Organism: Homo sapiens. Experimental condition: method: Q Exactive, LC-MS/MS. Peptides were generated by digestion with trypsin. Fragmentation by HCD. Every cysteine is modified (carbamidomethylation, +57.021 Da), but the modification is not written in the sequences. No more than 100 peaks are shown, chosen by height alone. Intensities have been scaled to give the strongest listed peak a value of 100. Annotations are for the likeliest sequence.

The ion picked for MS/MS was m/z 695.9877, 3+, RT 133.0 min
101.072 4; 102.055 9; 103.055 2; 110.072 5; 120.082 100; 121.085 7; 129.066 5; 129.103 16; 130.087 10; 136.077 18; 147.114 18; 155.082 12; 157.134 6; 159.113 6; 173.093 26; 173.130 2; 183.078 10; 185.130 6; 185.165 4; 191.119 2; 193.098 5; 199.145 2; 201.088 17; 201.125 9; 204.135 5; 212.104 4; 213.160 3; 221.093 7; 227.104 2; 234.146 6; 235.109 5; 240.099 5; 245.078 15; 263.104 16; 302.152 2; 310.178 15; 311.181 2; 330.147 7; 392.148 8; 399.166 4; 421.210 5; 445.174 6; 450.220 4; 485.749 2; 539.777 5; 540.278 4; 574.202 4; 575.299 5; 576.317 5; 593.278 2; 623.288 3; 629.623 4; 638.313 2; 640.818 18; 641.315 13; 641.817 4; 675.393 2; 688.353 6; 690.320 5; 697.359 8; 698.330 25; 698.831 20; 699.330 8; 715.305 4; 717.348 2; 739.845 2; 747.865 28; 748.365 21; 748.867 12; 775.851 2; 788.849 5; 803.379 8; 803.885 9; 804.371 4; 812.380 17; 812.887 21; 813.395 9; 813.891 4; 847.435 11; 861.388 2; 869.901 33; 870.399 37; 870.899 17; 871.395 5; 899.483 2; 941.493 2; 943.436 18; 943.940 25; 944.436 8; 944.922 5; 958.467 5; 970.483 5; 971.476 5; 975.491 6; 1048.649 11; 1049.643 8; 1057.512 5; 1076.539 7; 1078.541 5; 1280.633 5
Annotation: y1 +K at 147.114, y2 +Y at 310.178, y5 +AQE at 638.313, y7 +RF at 941.493, y8 +H at 1078.541, y8^2 at 539.777, y9^2 +A at 575.299, y10 +M at 1280.633, y10^2 at 640.818, y11^2 +D at 698.330, y12^2 +V at 747.865, y13^2 +E at 812.380, y14^2 +D at 869.901, y15^2 +F at 943.436, b2 +EA at 201.088, y1-H2O at 129.103, y1-NH3 at 130.087, y3-H2O at 421.210, y13-H2O^2 at 803.379, y14-NH3^2 at 861.388, b2-H2O at 183.078, b3-H2O at 330.147, b4-H2O at 445.174, a1 at 102.055, a2 at 173.093, internal FD-CO at 235.109, internal DE at 245.078, internal FD at 263.104, internal FDE at 392.148, imm Q at 101.072, imm H at 110.072, imm F at 120.082, imm Y at 136.077, imm F+i at 121.085, y2+i at 311.181, y8^2+i at 540.278, y10^2+i at 641.315, y10^2+2i at 641.817, y11^2+i at 698.831, y11^2+2i at 699.330, y12^2+i at 748.365, y12^2+2i at 748.867, y13-H2O^2+i at 803.885, y13^2+i at 812.887, y13^2+2i at 813.395, y13^2+3i at 813.891, y14^2+i at 870.399, y14^2+2i at 870.899, y14^2+3i at 871.395, y15^2+i at 943.940, y15^2+2i at 944.436
Sequence: EAFDEVDMAHRFAQEYK [firm, 99%]
Elemental formula: C92H132N24O30S
Calculated mass: 2084.9262 Da
Precursor mass error: +7.2 ppm
Precursor neutral mass: 2084.941 Da
Order not shown by the fragments: E1-A2, R11-F12, A13-E15